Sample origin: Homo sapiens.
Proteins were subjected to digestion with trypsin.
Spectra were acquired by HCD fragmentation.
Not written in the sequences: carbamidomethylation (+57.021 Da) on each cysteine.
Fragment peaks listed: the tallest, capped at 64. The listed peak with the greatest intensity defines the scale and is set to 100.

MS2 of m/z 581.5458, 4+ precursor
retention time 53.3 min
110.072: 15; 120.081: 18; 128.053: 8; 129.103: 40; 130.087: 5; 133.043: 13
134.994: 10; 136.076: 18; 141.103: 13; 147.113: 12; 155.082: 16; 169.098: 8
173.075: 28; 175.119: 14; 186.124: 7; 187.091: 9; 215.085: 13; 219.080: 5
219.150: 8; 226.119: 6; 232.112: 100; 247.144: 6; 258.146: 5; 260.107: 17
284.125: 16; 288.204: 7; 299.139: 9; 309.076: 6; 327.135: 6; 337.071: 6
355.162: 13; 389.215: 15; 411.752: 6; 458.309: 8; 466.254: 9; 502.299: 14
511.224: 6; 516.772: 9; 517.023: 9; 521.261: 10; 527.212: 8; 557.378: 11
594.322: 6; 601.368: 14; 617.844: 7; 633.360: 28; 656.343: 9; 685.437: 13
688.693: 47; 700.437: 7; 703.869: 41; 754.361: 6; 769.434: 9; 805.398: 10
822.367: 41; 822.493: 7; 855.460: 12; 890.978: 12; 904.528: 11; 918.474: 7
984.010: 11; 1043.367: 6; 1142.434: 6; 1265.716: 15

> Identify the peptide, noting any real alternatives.
  CVPGEAGDSGKPGAAFHQVGLLR 99%

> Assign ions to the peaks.
110.07 [immonium H], 120.08 [immonium F], 133.04 [a1], 155.08 [internal-PG], 175.12 [y1], 186.12 [internal-GK], 226.12 [internal-PGA], 232.11 [a2], 260.11 [b2], 284.13 [internal-PGE], 288.20 [y2], 355.16 [internal-PGEA], 411.75 [y7++], 458.31 [y4], 516.77 [y21++++], 517.02 [y21++++ isotope], 527.21 [internal-PGEAGD], 557.38 [y5], 594.32 [y18+++], 633.36 [y12++], 656.34 [y20+++], 685.44 [y6], 688.69 [y21+++], 769.43 [y15++], 822.49 [y7], 855.46 [y17++], 890.98 [y18++], 984.01 [y20++], 1265.72 [y12]